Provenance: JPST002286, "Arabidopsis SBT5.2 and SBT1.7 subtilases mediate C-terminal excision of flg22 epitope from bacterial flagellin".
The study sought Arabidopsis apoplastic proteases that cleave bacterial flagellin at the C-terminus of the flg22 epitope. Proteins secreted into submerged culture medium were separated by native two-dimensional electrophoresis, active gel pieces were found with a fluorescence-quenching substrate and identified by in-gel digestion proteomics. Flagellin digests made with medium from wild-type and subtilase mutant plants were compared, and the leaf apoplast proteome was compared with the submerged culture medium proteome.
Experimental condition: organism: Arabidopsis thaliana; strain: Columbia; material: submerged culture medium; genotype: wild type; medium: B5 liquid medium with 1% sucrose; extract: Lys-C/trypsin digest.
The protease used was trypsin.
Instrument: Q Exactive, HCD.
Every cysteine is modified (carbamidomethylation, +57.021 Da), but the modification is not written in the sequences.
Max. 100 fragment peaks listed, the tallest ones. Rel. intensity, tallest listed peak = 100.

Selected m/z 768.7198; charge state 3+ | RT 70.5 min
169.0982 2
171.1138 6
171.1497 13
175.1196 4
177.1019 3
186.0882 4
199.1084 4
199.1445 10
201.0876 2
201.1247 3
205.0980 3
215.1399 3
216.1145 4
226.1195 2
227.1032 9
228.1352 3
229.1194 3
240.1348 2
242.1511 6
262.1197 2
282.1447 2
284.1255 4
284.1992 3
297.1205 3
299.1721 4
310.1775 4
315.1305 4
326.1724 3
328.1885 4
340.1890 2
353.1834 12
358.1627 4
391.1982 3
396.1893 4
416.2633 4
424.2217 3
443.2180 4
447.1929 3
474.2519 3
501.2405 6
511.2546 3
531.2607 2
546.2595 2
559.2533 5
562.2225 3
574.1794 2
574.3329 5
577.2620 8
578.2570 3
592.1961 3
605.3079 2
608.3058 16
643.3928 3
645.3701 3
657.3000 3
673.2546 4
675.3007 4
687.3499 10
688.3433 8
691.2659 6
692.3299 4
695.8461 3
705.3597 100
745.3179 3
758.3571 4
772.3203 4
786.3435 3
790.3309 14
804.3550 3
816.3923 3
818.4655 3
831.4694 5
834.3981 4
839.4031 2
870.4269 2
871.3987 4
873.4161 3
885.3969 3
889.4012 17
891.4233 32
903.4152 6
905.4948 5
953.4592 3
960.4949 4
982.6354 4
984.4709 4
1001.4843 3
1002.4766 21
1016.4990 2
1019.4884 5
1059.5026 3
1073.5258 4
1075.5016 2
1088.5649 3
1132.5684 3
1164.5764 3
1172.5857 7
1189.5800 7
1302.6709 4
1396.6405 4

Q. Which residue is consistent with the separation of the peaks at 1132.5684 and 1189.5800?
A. The spacing comes out at 57.0116. That corresponds to glycine (G), residue mass 57.0215.

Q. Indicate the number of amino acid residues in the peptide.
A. 21 residues.

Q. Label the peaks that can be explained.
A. 171.1138 internal LG, 171.1497 a2, 186.0882 internal QG, 199.1084 internal EP-CO, 199.1445 b2, 201.1247 internal VE-CO, 227.1032 internal EP, 229.1194 internal VE, 242.1511 internal LQ, 282.1447 internal PPS, 284.1255 internal GEP, 284.1992 internal ILG, 297.1205 internal QGE-H2O, 299.1721 internal GLQ, 310.1775 y2, 315.1305 internal QGE, 328.1885 b3, 353.1834 y6++, 396.1893 internal PPSN, 424.2217 y3, 443.2180 b4, 447.1929 internal MTDV, 501.2405 y9-H2O++, 511.2546 y4, 559.2533 internal PPSNY, 608.3058 y5, 657.3000 b6-H2O, 675.3007 b6, 687.3499 y6-H2O, 705.3597 y6, 772.3203 b7-H2O, 790.3309 b7, 816.3923 y7-H2O, 834.3981 y7, 871.3987 b8-H2O, 873.4161 y8-H2O, 889.4012 b8, 891.4233 y8, 984.4709 b9-H2O, 1001.4843 y9-H2O, 1002.4766 b9, 1019.4884 y9, 1132.5684 y10, 1172.5857 b11, 1189.5800 y11, 1302.6709 y12

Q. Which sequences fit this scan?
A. VVEDMTDVILGLQGEPPSNYK
Conf.: 99%
Alternative assignments: n/a

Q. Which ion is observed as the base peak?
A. At m/z 705.3597: y6, corresponding to the last 6 residues (PPSNYK), charge 1+.

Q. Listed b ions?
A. b2, b3, b4, b6, b7, b8, b9 and b11.

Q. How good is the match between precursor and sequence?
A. Compared with the calculated m/z (768.7191), the error amounts to +0.9 ppm.